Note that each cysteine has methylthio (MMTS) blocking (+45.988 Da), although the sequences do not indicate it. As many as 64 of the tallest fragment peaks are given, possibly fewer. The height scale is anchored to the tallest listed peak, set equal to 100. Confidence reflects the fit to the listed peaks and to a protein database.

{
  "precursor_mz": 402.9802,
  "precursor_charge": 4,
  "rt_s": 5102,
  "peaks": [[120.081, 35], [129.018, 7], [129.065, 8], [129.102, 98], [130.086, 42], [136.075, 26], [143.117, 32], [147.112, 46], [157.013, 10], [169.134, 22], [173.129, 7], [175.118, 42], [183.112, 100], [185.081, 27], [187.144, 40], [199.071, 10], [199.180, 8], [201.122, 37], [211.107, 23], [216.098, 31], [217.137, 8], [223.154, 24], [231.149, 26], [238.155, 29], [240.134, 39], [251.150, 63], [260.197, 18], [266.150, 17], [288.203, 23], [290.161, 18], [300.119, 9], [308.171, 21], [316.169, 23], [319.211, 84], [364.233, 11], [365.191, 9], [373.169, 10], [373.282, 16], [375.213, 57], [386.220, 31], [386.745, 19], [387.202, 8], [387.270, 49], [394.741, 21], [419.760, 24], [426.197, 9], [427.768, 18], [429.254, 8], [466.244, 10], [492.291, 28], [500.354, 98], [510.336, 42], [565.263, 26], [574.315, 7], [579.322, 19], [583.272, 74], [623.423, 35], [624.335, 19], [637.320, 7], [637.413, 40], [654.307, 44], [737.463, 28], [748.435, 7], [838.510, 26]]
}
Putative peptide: EVEKDAVTNIHLLK (0.99)
PTMs: none
Elemental formula: C71H121N19O23
Error: +2.1 ppm
Bonds covered: 7 of 13
Taxon: Saccharomyces cerevisiae
Neutral mass: 1607.892 Da
Marked peaks: 129.102 y1-H2O, 583.272 b5-H2O, 147.112 y1, 654.307 b6-H2O, 130.086 y1-NH3, 510.336 y4, 187.144 y3(2+), 201.122 a2, 623.423 y5, 737.463 y6, 838.510 y7, 419.760 y7(2+), 211.107 b2-H2O, 260.197 y2, 373.282 y3, 364.233 IHL internal, 373.169 EKD internal, 365.191 NIH internal

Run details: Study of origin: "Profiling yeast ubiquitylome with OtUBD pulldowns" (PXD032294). Source species: Saccharomyces cerevisiae. Conditions of this sample: material: whole cell lysate, affinity pulldown eluate; medium: YPD; time: mid-exponential phase. Proteins were subjected to digestion with trypsin. Spectra were acquired on Q Exactive.